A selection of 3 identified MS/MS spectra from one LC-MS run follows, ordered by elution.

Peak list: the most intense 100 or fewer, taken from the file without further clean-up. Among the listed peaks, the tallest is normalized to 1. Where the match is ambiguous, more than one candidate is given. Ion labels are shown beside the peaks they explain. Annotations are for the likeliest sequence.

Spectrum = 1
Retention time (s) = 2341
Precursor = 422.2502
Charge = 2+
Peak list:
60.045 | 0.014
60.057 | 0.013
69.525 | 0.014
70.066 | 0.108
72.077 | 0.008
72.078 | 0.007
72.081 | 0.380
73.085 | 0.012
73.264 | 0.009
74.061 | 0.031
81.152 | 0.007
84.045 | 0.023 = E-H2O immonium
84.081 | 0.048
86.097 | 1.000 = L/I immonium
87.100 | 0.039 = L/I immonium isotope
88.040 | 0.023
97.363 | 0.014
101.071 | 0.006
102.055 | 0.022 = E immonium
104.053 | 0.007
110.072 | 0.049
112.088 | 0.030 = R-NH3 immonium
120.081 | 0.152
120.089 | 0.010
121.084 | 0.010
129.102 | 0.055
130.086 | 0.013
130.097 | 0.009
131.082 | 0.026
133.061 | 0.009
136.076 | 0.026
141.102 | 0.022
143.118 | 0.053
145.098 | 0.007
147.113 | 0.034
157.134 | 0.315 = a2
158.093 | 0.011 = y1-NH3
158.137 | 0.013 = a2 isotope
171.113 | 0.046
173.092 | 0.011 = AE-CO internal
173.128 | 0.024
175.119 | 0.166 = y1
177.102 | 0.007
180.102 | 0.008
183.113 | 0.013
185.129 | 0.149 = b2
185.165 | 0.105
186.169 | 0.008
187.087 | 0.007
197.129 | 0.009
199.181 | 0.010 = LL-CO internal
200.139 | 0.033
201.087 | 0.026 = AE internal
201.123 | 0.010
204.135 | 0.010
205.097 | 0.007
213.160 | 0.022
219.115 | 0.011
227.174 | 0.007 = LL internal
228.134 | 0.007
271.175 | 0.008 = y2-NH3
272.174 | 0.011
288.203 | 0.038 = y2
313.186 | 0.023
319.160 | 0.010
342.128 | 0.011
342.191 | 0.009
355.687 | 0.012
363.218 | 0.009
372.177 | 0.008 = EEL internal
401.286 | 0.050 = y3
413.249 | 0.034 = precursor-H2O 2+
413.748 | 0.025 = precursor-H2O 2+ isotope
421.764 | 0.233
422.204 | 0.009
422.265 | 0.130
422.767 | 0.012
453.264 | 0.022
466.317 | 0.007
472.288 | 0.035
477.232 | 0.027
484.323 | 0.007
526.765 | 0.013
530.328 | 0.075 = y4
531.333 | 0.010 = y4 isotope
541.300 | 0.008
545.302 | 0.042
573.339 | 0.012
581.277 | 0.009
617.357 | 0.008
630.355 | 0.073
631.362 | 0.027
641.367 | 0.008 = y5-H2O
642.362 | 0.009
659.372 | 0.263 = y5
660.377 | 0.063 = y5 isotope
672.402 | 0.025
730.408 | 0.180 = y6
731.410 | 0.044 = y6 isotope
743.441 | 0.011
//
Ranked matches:
- LAEELLR, probability 0.99
Modifications: none
Formula: C37H66N10O12
Error: -0.4 ppm

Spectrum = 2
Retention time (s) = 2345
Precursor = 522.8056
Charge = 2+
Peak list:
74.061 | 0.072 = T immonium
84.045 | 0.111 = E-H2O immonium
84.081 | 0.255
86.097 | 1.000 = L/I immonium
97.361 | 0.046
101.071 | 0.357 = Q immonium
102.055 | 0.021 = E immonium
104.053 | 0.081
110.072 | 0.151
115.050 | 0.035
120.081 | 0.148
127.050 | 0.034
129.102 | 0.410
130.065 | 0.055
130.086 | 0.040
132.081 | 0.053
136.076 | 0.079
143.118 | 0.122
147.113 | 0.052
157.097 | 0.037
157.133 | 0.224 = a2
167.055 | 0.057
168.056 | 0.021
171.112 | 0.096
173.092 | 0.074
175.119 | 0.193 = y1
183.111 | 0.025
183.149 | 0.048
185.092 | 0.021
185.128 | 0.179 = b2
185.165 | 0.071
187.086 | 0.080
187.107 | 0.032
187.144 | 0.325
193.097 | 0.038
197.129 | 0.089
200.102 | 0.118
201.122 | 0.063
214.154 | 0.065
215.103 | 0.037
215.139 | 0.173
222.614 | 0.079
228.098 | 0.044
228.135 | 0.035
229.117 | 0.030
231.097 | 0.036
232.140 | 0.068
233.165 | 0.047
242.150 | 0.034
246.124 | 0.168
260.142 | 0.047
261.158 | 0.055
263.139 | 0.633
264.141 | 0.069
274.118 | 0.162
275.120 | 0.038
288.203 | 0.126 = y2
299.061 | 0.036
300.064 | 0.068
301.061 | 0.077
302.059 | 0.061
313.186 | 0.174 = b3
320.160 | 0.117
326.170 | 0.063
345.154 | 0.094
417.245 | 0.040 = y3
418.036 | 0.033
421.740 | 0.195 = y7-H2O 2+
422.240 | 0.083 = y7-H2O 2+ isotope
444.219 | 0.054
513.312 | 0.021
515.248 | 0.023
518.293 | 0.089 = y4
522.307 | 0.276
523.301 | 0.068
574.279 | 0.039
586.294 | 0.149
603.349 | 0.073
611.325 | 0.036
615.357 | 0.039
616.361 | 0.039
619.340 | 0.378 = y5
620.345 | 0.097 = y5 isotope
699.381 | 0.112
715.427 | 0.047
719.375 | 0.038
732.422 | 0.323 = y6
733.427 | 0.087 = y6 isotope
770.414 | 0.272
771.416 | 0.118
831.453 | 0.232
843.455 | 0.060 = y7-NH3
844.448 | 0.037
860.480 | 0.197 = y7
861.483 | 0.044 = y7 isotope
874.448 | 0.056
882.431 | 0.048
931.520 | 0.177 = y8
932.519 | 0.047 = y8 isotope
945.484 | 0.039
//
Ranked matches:
- IAQITTELR, probability 0.99
Modifications: none
Formula: C45H81N13O15
Error: -0.8 ppm
Likely interfering peptide: SWAIANPER, 2+, precursor 522.27. Ions: b2 274.12, b3 345.15, y5 586.29, y6 699.38, y7 770.41

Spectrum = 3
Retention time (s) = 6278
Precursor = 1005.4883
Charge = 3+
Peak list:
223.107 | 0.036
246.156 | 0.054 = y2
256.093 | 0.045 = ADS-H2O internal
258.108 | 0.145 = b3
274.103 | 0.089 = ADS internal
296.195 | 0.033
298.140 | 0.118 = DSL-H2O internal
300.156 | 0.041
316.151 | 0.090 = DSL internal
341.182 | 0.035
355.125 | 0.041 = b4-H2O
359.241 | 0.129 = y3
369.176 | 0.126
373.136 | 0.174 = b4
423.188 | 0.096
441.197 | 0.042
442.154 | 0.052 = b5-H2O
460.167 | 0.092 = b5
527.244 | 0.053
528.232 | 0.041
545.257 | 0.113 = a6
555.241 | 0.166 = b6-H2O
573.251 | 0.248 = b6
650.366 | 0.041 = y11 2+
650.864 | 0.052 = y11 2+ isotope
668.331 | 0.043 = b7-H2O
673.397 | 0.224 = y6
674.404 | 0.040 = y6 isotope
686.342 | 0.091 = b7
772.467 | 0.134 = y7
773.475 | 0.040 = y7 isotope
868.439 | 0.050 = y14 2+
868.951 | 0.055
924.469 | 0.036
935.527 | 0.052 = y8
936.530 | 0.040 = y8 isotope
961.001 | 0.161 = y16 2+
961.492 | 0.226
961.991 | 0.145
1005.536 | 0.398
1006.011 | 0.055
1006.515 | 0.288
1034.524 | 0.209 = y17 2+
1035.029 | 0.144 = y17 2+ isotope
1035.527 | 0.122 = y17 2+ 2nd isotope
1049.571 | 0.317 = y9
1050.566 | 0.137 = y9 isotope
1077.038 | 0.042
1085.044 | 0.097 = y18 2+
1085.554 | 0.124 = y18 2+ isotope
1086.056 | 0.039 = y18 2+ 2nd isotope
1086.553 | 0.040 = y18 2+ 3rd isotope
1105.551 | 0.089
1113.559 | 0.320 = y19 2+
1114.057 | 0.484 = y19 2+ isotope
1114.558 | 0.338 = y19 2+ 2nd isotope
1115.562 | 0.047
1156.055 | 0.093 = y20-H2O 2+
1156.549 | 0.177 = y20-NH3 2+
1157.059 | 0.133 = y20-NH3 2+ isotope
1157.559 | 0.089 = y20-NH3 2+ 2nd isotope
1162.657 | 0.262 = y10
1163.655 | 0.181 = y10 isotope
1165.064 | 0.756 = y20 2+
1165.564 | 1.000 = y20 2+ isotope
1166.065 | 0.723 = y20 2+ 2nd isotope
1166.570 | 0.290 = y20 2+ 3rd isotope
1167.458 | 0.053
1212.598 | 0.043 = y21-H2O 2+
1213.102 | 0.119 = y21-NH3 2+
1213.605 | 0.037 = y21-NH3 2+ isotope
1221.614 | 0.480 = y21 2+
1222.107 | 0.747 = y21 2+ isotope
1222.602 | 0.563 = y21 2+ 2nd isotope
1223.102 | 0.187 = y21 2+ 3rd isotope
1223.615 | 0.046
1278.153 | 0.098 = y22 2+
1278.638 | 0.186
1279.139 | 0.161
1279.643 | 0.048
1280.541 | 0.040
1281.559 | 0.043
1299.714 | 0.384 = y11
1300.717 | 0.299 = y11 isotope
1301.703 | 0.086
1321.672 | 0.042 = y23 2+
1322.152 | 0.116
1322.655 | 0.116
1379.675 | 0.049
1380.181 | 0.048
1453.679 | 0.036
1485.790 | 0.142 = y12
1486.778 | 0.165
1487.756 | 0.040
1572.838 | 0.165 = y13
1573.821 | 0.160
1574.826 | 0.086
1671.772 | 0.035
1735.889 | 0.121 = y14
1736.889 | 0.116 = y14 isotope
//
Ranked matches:
- GEADSLICGTFGQYSWHLNYVSQVLAR, probability 0.90

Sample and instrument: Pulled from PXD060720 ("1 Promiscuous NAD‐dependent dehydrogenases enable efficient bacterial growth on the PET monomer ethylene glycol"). Species sampled: Paracoccus denitrificans SD1. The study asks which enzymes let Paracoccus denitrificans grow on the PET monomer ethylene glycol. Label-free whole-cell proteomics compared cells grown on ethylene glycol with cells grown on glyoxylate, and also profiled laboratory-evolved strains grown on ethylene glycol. Proteolytic enzyme: trypsin. Instrument: Orbitrap Exploris 480; fragmentation: HCD.